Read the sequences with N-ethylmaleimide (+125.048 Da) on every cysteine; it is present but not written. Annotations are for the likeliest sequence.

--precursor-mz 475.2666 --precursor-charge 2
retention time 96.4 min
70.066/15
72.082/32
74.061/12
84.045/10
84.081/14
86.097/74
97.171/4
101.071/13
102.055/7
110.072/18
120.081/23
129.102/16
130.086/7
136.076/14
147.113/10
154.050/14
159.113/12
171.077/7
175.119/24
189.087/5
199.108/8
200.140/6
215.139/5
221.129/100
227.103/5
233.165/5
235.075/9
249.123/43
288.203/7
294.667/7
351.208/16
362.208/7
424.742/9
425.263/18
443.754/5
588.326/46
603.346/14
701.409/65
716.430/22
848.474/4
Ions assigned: 74.061 -> a1; 86.097 -> immonium L/I; 110.072 -> immonium H; 120.081 -> immonium F; 136.076 -> immonium Y; 175.119 -> y1; 221.129 -> a2; 249.123 -> b2; 288.203 -> y2; 294.667 -> y4^2+; 351.208 -> y5^2+; 362.208 -> b3; 424.742 -> y6^2+; 425.263 -> y3; 588.326 -> y4; 701.409 -> y5; 848.474 -> y6
Call: TFLYHLR
Estimated probability: 99%
Other candidates: none
PTMs: none; Calculated mass: 948.5181 Da; Precursor mass error: +0.5 ppm; Share of listed intensity explained: 66%; Cleavages seen: 6 of 6; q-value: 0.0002; Protein match: Kazachoc, isoform G (kcc, A0A0B4LGD3); Position in protein: 855-861; Precursor neutral mass: 948.519 Da; Residues the ladder does not order: none

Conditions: The biological material was derived from Drosophila melanogaster. Sample conditions: strain: S2R+; material: cells; genotype: control knockdown (lacZ dsRNA). The peptides result from digestion with trypsin. The peptide ions were fragmented by HCD; the mass spectrometer was Q Exactive Plus.